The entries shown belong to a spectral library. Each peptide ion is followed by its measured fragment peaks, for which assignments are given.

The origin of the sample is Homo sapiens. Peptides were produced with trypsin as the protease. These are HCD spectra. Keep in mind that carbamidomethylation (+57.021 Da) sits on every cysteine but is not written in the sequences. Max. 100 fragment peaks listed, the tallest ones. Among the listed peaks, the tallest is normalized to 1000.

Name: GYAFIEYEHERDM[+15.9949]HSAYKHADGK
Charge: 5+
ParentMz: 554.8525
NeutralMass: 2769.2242
moz: [120.081, 129.102, 130.086, 136.076, 147.113, 186.124, 187.144, 191.118, 193.097, 199.180, 201.124, 204.134, 207.113, 209.103, 215.139, 218.150, 219.113, 221.092, 229.118, 231.124, 233.165, 243.134, 244.129, 247.108, 261.160, 264.133, 265.118, 292.129, 293.114, 302.172, 319.161, 324.130, 372.189, 390.199, 440.760, 498.273, 527.255, 545.813, 546.758, 551.242, 557.279, 578.945, 589.357, 590.239, 598.794, 625.609, 630.794, 643.287, 655.353, 666.264, 675.980, 676.311, 691.638, 697.313, 697.643, 706.985, 712.983, 718.991, 719.324, 722.313, 728.321, 728.645, 734.318, 734.654, 740.324, 740.657, 751.018, 752.418, 756.688, 766.353, 772.350, 773.357, 778.020, 778.687, 807.377, 815.358, 818.420, 830.876, 849.436, 867.908, 881.390, 881.520, 882.387, 889.458, 894.406, 912.402, 922.930, 931.930, 943.905, 963.934, 976.419, 976.488, 995.551, 1008.928, 1013.963, 1033.463, 1045.964, 1073.484, 1109.996, 1357.250]
I: [187, 200, 34, 620, 74, 37, 112, 340, 1000, 25, 23, 213, 31, 22, 142, 30, 149, 309, 31, 33, 221, 95, 21, 25, 44, 43, 66, 92, 21, 24, 54, 42, 22, 101, 51, 55, 114, 30, 40, 21, 24, 20, 40, 22, 30, 22, 34, 25, 48, 22, 44, 60, 38, 39, 97, 26, 61, 58, 112, 20, 27, 56, 80, 123, 73, 137, 28, 72, 31, 37, 27, 28, 57, 65, 44, 25, 35, 33, 27, 26, 23, 32, 31, 36, 76, 21, 21, 31, 24, 32, 22, 42, 27, 37, 31, 22, 29, 20, 29, 20]
ann: ["imm. F", "y1-H2O", "y1-NH3", "imm. Y", "y1", "y2-H2O", null, "internal AF-CO", "a2", null, null, "y2", null, "internal HA", "internal IE-CO", null, "internal AF", "b2", null, null, "internal FI-CO", "internal IE", null, null, "internal FI", "y5 2+", "internal EY-CO", "b3", "internal EY", null, "y3", "internal HAD", "y4-H2O", "y4", null, null, "y5", null, null, "prec-H2O 5+", "y10 2+", null, null, null, "y11-CH4SO 2+", null, "y11 2+", null, "y6", null, null, null, null, "y17 3+", "y17 3+ M+1", null, null, null, null, null, null, null, null, null, "y18 3+", "y18 3+ M+1", null, null, null, "y13 2+", null, null, "y19 3+", null, null, null, "y7", "y14 2+", null, null, null, null, null, "y8", null, null, null, "y16-CH4SO 2+", null, "y16 2+", null, "y9", null, null, null, null, null, null, "y18 2+", null]
Estimated probability: 0.99

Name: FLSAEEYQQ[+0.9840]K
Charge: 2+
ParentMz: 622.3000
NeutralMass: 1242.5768
moz: [120.082, 129.103, 130.087, 131.082, 136.077, 147.113, 159.077, 172.450, 173.130, 175.120, 201.124, 227.103, 231.100, 233.166, 240.134, 241.083, 242.187, 246.185, 249.125, 251.143, 258.112, 258.146, 259.093, 261.161, 276.156, 277.119, 279.134, 280.138, 284.009, 288.118, 292.130, 330.134, 330.183, 348.194, 355.215, 359.161, 376.189, 386.205, 387.189, 403.162, 404.212, 417.163, 421.175, 465.965, 567.279, 580.231, 613.791, 614.291, 678.314, 696.326, 807.356, 812.498, 825.368, 835.703, 837.316, 883.412, 896.406, 932.923, 965.433, 982.455, 983.436, 1002.824, 1012.464, 1020.477, 1096.521]
I: [942, 78, 16, 33, 55, 33, 53, 11, 11, 19, 29, 13, 12, 858, 12, 25, 14, 13, 33, 12, 23, 64, 32, 260, 30, 29, 16, 16, 21, 21, 19, 16, 29, 52, 15, 15, 25, 69, 66, 26, 54, 65, 19, 19, 180, 22, 17, 23, 26, 115, 54, 19, 163, 16, 33, 23, 202, 16, 52, 60, 1000, 19, 31, 20, 59]
ann: ["imm. F", "y1-H2O", "y1-NH3", "internal SA-CO", "imm. Y", "y1", "internal SA", null, "internal LS-CO", null, "internal LS", null, "internal EE-CO", "a2", null, "internal EE-H2O", null, null, null, null, "internal QQ[+0.9840]", "y2-H2O", "internal EE", "b2", "y2", null, null, null, null, "internal SAE", "internal YQ", "internal AEE", "b3-H2O", "b3", null, null, null, "y3-H2O", "y3-NH3", "internal EYQ-H2O", "y3", "internal SAEE", "internal EYQ", null, "y4", null, "prec-NH3 2+", "prec-NH3 2+ M+1", "y5-H2O", "y5", "y6-H2O", null, "y6", null, null, null, "y7", null, "y8-H2O", null, "y8", null, null, null, "y9"]
Estimated probability: 0.98